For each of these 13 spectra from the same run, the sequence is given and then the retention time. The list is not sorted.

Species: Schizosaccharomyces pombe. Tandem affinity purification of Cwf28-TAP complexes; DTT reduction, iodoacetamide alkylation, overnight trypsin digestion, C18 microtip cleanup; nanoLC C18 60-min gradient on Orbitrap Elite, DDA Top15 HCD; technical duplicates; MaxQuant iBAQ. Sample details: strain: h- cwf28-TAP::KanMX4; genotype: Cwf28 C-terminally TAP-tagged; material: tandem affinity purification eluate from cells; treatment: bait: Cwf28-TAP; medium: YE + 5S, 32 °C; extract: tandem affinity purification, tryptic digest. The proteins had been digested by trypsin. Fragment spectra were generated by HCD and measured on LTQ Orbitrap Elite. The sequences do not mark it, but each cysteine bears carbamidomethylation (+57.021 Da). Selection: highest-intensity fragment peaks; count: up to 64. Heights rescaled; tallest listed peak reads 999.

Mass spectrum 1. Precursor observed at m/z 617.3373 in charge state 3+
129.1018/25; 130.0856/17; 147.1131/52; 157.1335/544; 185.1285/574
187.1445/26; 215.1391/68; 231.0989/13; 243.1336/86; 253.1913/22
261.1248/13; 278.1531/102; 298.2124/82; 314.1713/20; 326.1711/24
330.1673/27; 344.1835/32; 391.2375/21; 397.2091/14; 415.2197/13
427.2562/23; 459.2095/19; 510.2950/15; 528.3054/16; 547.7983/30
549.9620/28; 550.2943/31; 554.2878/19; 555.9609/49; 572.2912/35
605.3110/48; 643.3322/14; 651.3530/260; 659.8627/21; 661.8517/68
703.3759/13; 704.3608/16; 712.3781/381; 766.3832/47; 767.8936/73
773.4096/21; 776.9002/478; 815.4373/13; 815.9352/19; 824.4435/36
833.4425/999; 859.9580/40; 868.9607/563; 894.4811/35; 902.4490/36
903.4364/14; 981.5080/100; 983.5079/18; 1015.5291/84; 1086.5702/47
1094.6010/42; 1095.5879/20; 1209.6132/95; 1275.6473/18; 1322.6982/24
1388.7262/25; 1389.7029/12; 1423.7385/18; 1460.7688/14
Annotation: 129.10 [y1-H2O]; 130.09 [y1-NH3]; 147.11 [y1]; 157.13 [a2]; 185.13 [b2]; 187.14 [int TI-CO]; 215.14 [int TI]; 231.10 [int ET]; 243.13 [int LE]; 261.12 [y2-NH3]; 278.15 [y2]; 298.21 [b3]; 314.17 [int ALE]; 326.17 [int LET-H2O]; 330.17 [int TID]; 344.18 [int LET]; 391.24 [y3]; 415.22 [int ALET]; 427.26 [b4]; 459.21 [int ETID]; 510.30 [b5-H2O]; 528.31 [b5]; 547.80 [y9++]; 555.96 [y14+++]; 605.31 [y10++]; 651.35 [y5]; 661.85 [y11++]; 703.38 [y12-H2O++]; 712.38 [y12++]; 766.38 [y6]; 767.89 [y13-H2O++]; 776.90 [y13++]; 824.44 [y14-H2O++]; 833.44 [y14++]; 859.96 [y15-H2O++]; 868.96 [y15++]; 894.48 [y7]; 981.51 [y8]; 1094.60 [y9]; 1209.61 [y10]; 1322.70 [y11]; 1423.74 [y12]
Putative IDs: {"LALETIDLSKDPYLMK": 0.99}
tR = 60.7 min

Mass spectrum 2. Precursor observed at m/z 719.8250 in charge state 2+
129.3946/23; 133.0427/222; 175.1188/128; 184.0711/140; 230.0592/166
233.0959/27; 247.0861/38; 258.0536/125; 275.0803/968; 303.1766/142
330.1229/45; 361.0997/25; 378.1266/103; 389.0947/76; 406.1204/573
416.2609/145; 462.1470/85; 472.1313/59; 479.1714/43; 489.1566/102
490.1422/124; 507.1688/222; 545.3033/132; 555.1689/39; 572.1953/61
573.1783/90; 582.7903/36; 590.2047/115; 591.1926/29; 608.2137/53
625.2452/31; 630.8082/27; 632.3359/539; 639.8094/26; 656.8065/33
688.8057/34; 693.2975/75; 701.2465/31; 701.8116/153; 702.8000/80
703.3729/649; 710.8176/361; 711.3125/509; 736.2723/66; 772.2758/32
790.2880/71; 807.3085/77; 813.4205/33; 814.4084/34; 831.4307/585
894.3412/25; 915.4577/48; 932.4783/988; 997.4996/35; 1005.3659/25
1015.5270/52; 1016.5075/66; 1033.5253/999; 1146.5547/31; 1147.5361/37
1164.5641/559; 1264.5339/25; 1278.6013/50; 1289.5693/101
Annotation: 133.04 [a1]; 175.12 [y1]; 233.10 [int MT]; 247.09 [a2]; 258.05 [b2-NH3]; 275.08 [b2]; 303.18 [y2]; 378.13 [a3]; 389.09 [b3-NH3]; 406.12 [b3]; 416.26 [y3]; 479.17 [a4]; 489.16 [b4-H2O]; 490.14 [b4-NH3]; 507.17 [b4]; 545.30 [y4]; 582.79 [y10++]; 590.20 [b5-H2O]; 591.19 [b5-NH3]; 608.21 [b5]; 630.81 [y11-H2O++]; 632.34 [y5]; 639.81 [y11++]; 703.37 [y6]; 710.82 [precursor-H2O++]; 711.31 [precursor-NH3++]; 736.27 [b6]; 790.29 [b7-NH3]; 807.31 [b7]; 813.42 [y7-H2O]; 814.41 [y7-NH3]; 831.43 [y7]; 894.34 [b8]; 915.46 [y8-NH3]; 932.48 [y8]; 1005.37 [b9-H2O]; 1016.51 [y9-NH3]; 1033.53 [y9]; 1146.55 [y10-H2O]; 1147.54 [y10-NH3]; 1164.56 [y10]; 1264.53 [b11]; 1278.60 [y11]
Putative IDs: {"CNMTTQASELQR": 0.99}
tR = 39.2 min

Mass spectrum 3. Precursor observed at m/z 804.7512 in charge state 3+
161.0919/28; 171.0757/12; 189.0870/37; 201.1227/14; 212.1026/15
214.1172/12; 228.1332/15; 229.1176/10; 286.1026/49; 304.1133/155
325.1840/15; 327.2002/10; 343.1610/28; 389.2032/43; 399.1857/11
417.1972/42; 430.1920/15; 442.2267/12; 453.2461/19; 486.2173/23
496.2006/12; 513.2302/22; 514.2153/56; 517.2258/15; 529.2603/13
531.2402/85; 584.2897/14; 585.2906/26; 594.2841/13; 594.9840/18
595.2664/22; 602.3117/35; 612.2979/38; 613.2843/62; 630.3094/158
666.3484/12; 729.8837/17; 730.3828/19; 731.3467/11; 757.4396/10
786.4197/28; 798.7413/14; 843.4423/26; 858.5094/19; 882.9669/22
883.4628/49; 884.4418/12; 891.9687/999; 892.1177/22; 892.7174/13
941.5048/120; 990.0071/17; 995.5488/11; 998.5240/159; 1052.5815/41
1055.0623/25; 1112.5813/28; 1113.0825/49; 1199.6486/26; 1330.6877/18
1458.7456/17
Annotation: 161.09 [a2]; 171.08 [b2-H2O]; 189.09 [b2]; 201.12 [int DL-CO]; 212.10 [int PN]; 214.12 [int NV]; 228.13 [int LN]; 229.12 [int DL]; 286.10 [b3-H2O]; 304.11 [b3]; 325.18 [int PNL]; 327.20 [int LNV]; 343.16 [int DLN]; 389.20 [a4]; 399.19 [b4-H2O]; 417.20 [b4]; 430.19 [int SDLN]; 442.23 [int DLNV]; 453.25 [int PNLQ]; 513.23 [b5-H2O]; 514.22 [b5-NH3]; 531.24 [b5]; 584.29 [int PNLQM]; 602.31 [a6]; 612.30 [b6-H2O]; 613.28 [b6-NH3]; 630.31 [b6]; 729.88 [y13++]; 730.38 [y13++ M+1]; 786.42 [y14++]; 798.74 [precursor-H2O+++]; 843.44 [y15++]; 858.51 [y8]; 882.97 [y16-H2O++]; 883.46 [y16-NH3++]; 891.97 [y16++]; 941.50 [y17++]; 990.01 [y18-NH3++]; 998.52 [y18++]; 1052.58 [y10]; 1055.06 [y19++]; 1112.58 [y20++]; 1113.08 [y20++ M+1]; 1199.65 [y11]; 1330.69 [y12]; 1458.75 [y13]
Putative IDs: {"TSDLNVPNLQMFGHTAEVLVAR": 0.99}
tR = 65.2 min

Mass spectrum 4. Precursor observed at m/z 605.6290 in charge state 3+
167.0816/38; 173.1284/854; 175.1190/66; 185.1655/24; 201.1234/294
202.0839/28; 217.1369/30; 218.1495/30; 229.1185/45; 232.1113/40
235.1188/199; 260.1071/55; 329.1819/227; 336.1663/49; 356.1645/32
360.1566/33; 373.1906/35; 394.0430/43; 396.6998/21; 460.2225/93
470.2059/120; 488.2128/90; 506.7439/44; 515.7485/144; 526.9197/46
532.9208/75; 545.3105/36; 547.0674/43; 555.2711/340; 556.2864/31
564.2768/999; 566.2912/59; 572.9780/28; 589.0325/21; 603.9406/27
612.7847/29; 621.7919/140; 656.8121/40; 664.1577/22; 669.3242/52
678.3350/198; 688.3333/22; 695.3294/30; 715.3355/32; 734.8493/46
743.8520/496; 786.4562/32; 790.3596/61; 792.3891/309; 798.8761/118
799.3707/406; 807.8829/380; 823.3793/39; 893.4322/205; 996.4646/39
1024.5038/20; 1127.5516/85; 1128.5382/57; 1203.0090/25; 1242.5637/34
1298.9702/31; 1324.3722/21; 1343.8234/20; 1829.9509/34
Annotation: 173.13 [a2]; 175.12 [y1]; 201.12 [b2]; 229.12 [int ID]; 232.11 [int QM-CO]; 235.12 [int PH]; 260.11 [int QM]; 329.18 [b3]; 336.17 [int PHT]; 360.16 [int MID]; 373.19 [int LQM]; 396.70 [y6++]; 460.22 [b4]; 506.74 [y8-H2O++]; 515.75 [y8++]; 555.27 [y9-H2O++]; 556.29 [b5-NH3]; 564.28 [y9++]; 566.29 [y4]; 612.78 [y10-H2O++]; 621.79 [y10++]; 669.32 [y11-H2O++]; 678.34 [y11++]; 688.33 [b6]; 695.33 [y5]; 734.85 [y12-H2O++]; 743.85 [y12++]; 792.39 [y6]; 798.88 [y13-H2O++]; 799.37 [y13-NH3++]; 807.88 [y13++]; 893.43 [y7]; 1127.55 [y9]; 1242.56 [y10]
Putative IDs: {"SLQMIDPHTPEYIDR": 0.99}
tR = 51.0 min

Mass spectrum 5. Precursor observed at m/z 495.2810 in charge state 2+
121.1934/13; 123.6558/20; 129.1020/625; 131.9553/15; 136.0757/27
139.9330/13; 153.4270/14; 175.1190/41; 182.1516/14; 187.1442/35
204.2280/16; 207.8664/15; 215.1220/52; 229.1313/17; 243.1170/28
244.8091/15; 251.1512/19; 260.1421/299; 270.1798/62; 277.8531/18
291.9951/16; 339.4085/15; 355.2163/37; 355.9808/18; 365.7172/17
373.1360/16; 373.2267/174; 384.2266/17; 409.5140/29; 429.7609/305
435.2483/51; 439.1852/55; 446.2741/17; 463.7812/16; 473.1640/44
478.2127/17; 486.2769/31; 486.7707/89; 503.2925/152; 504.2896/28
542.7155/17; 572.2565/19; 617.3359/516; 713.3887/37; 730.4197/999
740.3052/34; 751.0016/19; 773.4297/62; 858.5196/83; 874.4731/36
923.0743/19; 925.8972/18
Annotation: 175.12 [y1]; 229.13 [y2-NH3]; 243.12 [b2-NH3]; 260.14 [b2]; 355.22 [b3-H2O]; 365.72 [y7++]; 373.23 [b3]; 429.76 [y8++]; 446.27 [y4]; 486.28 [precursor-H2O++]; 486.77 [precursor-NH3++]; 503.29 [y5]; 617.34 [y6]; 713.39 [y7-NH3]; 730.42 [y7]; 858.52 [y8]
Putative IDs: {"MKINGSLAR": 0.99}
tR = 35.1 min

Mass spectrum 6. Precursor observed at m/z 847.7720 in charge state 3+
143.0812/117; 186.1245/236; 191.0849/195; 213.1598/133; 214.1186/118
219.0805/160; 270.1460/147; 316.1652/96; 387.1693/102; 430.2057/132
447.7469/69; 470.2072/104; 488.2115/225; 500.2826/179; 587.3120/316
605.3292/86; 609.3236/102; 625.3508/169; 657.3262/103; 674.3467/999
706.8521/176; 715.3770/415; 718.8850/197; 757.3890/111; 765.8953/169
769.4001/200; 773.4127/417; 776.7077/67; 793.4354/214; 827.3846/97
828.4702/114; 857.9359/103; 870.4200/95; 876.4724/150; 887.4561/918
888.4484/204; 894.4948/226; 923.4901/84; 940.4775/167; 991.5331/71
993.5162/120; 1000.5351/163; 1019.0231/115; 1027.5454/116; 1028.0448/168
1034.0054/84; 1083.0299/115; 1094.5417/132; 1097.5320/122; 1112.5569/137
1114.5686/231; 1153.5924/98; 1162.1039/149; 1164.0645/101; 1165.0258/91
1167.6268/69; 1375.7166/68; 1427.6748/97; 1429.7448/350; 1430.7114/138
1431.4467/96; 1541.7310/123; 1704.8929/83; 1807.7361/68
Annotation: 186.12 [int NV-CO]; 191.08 [a2]; 214.12 [int NV]; 219.08 [b2]; 270.15 [int PAT]; 316.17 [int PFA]; 387.17 [b4]; 430.21 [int PFAN]; 470.21 [b5-H2O]; 488.21 [b5]; 500.28 [y4]; 587.31 [y5]; 609.32 [int PATPLE]; 625.35 [int PLELAT]; 657.33 [y6-NH3]; 674.35 [y6]; 706.85 [y13-NH3++]; 715.38 [y13++]; 757.39 [y14-NH3++]; 765.90 [y14++]; 773.41 [y7]; 827.38 [b8]; 870.42 [y8-NH3]; 887.46 [y8]; 940.48 [b9]; 993.52 [b10-H2O]; 1000.54 [y9]; 1019.02 [y19-NH3++]; 1027.55 [y19++]; 1028.04 [y19++ M+1]; 1094.54 [b11-H2O]; 1112.56 [b11]; 1114.57 [y10]; 1153.59 [y22-NH3++]; 1162.10 [y22++]; 1167.63 [y11-H2O]; 1429.74 [y13]
Putative IDs: {"SMPATPLELATPFANLNVSSPLDR": 0.99}
tR = 73.7 min

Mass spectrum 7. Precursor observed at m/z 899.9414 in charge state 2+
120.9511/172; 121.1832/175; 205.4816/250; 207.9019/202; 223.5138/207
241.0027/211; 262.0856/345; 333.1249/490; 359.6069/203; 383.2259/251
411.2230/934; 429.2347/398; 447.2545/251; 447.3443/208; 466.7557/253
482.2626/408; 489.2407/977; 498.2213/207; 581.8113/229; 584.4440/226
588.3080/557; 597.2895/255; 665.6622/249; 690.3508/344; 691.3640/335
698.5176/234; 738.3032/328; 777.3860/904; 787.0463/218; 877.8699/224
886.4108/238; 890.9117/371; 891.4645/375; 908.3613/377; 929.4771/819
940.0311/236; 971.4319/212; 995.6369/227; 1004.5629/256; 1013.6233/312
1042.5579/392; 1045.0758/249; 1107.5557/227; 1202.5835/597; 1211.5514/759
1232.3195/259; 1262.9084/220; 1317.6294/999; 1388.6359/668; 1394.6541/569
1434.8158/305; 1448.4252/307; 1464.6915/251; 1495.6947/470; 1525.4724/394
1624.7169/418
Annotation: 383.23 [a4]; 411.22 [b4]; 482.26 [b5]; 489.24 [y4]; 588.31 [y5]; 597.29 [b6]; 929.48 [y8]; 1042.56 [y9]; 1202.58 [y10]; 1211.55 [b11]; 1317.63 [y11]; 1388.64 [y12]; 1495.69 [b14]
Putative IDs: {"[-17.0265]-QSVLADCLNNIVNAER": 0.99}
tR = 75.8 min

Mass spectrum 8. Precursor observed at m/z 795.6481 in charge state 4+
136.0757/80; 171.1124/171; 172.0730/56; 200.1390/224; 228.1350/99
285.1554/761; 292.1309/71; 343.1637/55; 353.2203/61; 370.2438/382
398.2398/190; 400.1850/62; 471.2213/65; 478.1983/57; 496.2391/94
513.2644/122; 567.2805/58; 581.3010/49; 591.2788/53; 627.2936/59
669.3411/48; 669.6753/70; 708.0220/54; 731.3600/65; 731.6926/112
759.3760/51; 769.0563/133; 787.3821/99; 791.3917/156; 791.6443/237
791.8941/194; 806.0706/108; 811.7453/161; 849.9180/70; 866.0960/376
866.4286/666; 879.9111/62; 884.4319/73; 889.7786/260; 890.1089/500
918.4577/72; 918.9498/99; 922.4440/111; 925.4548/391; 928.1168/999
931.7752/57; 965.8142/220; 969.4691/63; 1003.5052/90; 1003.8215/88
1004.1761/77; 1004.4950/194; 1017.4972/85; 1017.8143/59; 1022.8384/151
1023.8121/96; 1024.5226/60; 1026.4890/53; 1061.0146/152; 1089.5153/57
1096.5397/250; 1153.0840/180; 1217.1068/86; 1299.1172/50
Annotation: 136.08 [Y immonium]; 171.11 [b2]; 172.07 [int GN]; 200.14 [int NI-CO]; 228.14 [int NI]; 285.16 [b3]; 292.13 [int YQ]; 343.16 [int NID]; 370.24 [a4]; 398.24 [b4]; 400.19 [int GNID]; 496.24 [b5-NH3]; 513.26 [b5]; 567.28 [b6-NH3]; 581.30 [y10++]; 627.29 [y5]; 669.34 [y17+++]; 669.68 [y17+++ M+1]; 731.36 [y19+++]; 731.69 [y19+++ M+1]; 759.38 [y13-H2O++]; 769.06 [y20+++]; 791.39 [precursor-NH3++++]; 791.64 [precursor-NH3++++ M+1]; 791.89 [precursor-NH3++++ M+2]; 811.75 [y21+++]; 849.92 [y14++]; 866.10 [y22+++]; 866.43 [y22+++ M+1]; 889.78 [y23+++]; 890.11 [y23+++ M+1]; 918.46 [y15++]; 925.45 [y8]; 928.12 [y24+++]; 965.81 [y25+++]; 1003.51 [y17++]; 1003.82 [y26+++]; 1022.84 [y27+++]; 1024.52 [y9]; 1061.01 [y18++]; 1096.54 [y19++]; 1153.08 [y20++]; 1217.11 [y21++]
Putative IDs: {"LGNIDAYQLADGLHYIFNHVGQLTGMYR": 0.99}
tR = 77.3 min

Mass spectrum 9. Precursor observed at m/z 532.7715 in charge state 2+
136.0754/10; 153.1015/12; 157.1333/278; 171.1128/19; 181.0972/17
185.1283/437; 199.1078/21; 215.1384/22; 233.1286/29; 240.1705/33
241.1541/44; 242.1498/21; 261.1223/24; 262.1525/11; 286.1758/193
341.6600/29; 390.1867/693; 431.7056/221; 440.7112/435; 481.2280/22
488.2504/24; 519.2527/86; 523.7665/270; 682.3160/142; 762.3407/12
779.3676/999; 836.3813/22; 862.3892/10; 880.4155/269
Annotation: 136.08 [Y immonium]; 157.13 [a2]; 171.11 [int TP-CO]; 181.10 [int TP-H2O]; 185.13 [b2]; 199.11 [int TP]; 215.14 [int LT]; 233.13 [int PY-CO]; 261.12 [int PY]; 262.15 [y2]; 286.18 [b3]; 341.66 [y5++]; 390.19 [y6++]; 431.71 [y7-H2O++]; 440.71 [y7++]; 488.25 [y8-H2O++]; 519.25 [y4]; 523.77 [precursor-H2O++]; 682.32 [y5]; 762.34 [y6-NH3]; 779.37 [y6]; 880.42 [y7]
Putative IDs: {"ALTPYEQSR": 0.99}
tR = 38.1 min

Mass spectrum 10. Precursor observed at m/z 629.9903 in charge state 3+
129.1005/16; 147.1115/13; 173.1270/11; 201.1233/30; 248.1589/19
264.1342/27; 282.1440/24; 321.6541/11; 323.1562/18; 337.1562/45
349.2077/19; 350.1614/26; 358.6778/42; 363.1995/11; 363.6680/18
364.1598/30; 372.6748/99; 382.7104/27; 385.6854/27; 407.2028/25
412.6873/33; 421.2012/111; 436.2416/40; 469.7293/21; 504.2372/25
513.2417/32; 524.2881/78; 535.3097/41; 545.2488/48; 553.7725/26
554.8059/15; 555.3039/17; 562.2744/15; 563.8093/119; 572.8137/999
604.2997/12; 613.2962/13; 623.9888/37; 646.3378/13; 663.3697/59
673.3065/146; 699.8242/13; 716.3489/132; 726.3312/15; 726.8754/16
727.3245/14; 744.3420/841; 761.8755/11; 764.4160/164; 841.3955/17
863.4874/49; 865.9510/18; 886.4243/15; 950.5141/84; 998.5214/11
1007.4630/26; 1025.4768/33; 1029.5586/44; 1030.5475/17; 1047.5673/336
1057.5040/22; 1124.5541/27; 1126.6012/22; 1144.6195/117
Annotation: 129.10 [y1-H2O]; 147.11 [y1]; 173.13 [int VT-CO]; 201.12 [int VT]; 248.16 [y2]; 264.13 [int PPS-H2O]; 282.14 [int PPS]; 337.16 [b5++]; 349.21 [y3]; 363.67 [b6-H2O++]; 364.16 [b6-NH3++]; 372.67 [b6++]; 382.71 [y7++]; 412.69 [b7-NH3++]; 421.20 [b7++]; 436.24 [y4]; 469.73 [b8++]; 504.24 [b9-H2O++]; 513.24 [b9++]; 524.29 [y10++]; 535.31 [y5]; 545.25 [b4]; 553.77 [b10-H2O++]; 563.81 [y11-H2O++]; 572.81 [y11++]; 604.30 [b11-H2O++]; 613.30 [b11++]; 623.99 [precursor-H2O+++]; 646.34 [y6-NH3]; 663.37 [y6]; 673.31 [b5]; 716.35 [a6]; 726.33 [b6-H2O]; 727.32 [b6-NH3]; 744.34 [b6]; 761.88 [b14-NH3++]; 764.42 [y7]; 841.40 [b7]; 863.49 [y8]; 950.51 [y9]; 1007.46 [b9-H2O]; 1025.48 [b9]; 1029.56 [y10-H2O]; 1030.55 [y10-NH3]; 1047.57 [y10]; 1124.55 [b10]; 1126.60 [y11-H2O]; 1144.62 [y11]
Putative IDs: {"SRWDQAPPSVTQVSTTK": 0.99}
tR = 43.6 min

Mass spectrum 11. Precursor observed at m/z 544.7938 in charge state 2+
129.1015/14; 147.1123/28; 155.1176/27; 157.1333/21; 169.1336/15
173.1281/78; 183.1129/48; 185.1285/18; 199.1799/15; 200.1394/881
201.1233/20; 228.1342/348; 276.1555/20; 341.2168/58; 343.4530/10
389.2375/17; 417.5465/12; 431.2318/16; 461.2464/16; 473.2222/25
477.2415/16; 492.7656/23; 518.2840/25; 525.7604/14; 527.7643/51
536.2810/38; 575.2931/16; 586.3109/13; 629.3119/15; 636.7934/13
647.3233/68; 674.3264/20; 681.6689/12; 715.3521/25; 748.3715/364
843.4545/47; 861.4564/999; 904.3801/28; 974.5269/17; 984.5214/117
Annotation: 129.10 [y1-H2O]; 147.11 [y1]; 200.14 [a2]; 228.13 [b2]; 276.16 [y2]; 341.22 [b3]; 389.24 [y3]; 431.23 [y7++]; 473.22 [int LTEE]; 518.28 [y4]; 536.28 [precursor-NH3++]; 629.31 [y5-H2O]; 647.32 [y5]; 748.37 [y6]; 843.45 [y7-H2O]; 861.46 [y7]
Putative IDs: {"NILTEELEK": 0.99}
tR = 52.7 min

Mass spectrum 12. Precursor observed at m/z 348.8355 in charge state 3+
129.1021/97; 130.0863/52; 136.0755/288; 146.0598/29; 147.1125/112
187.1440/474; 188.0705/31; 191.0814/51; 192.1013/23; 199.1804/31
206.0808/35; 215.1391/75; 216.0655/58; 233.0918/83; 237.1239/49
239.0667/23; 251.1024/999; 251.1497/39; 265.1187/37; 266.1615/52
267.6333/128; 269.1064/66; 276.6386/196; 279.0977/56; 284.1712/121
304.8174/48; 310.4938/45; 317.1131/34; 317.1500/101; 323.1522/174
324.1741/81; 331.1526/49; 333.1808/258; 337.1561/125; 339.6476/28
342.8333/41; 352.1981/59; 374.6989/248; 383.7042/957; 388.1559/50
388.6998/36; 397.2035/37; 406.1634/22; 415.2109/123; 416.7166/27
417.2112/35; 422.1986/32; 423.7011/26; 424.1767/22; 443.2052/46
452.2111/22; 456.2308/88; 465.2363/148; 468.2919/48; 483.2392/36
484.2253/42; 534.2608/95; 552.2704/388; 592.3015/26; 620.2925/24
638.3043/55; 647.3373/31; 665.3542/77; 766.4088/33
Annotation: 129.10 [y1-H2O]; 130.09 [y1-NH3]; 136.08 [Y immonium]; 147.11 [y1]; 187.14 [int TI-CO]; 215.14 [int TI]; 237.12 [int YT-CO]; 251.10 [a2]; 251.15 [int IH]; 265.12 [int YT]; 266.16 [y2-H2O]; 269.11 [int HM]; 276.64 [y4++]; 279.10 [b2]; 284.17 [y2]; 310.49 [y7+++]; 333.18 [y5++]; 342.83 [precursor-H2O+++]; 352.20 [int TIH]; 374.70 [y6-H2O++]; 383.70 [y6++]; 397.20 [y3-H2O]; 406.16 [int HMH]; 415.21 [y3]; 456.23 [y7-H2O++]; 465.24 [y7++]; 483.24 [int TIHM]; 534.26 [y4-H2O]; 552.27 [y4]; 665.35 [y5]; 766.41 [y6]
Putative IDs: {"DYTIHMHK": 0.99}
tR = 34.4 min

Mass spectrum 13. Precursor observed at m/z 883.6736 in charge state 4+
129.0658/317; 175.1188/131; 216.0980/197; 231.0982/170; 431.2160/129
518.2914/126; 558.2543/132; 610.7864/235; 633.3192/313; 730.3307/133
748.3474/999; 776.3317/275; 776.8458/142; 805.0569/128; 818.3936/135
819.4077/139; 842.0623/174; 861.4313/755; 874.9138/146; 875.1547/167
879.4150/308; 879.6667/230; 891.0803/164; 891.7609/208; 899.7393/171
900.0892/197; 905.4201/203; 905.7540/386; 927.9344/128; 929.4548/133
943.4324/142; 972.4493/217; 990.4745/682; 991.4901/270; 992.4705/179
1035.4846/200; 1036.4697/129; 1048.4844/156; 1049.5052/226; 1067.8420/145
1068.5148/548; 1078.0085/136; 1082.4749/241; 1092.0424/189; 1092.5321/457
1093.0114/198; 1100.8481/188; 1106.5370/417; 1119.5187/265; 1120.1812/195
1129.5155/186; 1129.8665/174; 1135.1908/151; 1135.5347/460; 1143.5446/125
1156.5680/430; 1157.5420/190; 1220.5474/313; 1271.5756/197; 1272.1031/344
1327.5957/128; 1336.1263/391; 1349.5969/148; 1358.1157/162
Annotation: 129.07 [b2]; 175.12 [y1]; 216.10 [b3]; 231.10 [int ET]; 431.22 [y7++]; 518.29 [y4]; 558.25 [b7]; 610.79 [y10++]; 633.32 [y5]; 730.33 [y6-H2O]; 748.35 [y6]; 805.06 [b23+++]; 818.39 [b9]; 861.43 [y7]; 879.42 [precursor-NH3++++]; 879.67 [precursor-NH3++++ M+1]; 891.08 [b25+++]; 905.42 [y23+++]; 905.75 [y23+++ M+1]; 972.45 [y8-H2O]; 990.47 [y8]; 1035.48 [b20++]; 1048.48 [b29+++]; 1067.84 [y28+++]; 1092.04 [b21++]; 1119.52 [y9]; 1135.19 [y30+++]; 1135.53 [y30+++ M+1]; 1156.57 [b22++]; 1220.55 [y10]; 1327.60 [b25-NH3++]; 1336.13 [b25++]; 1349.60 [y11]
Putative IDs: {"GASDGGLFIPHSPNRFPGFDIETEELDDETLR": 0.99}
tR = 64.3 min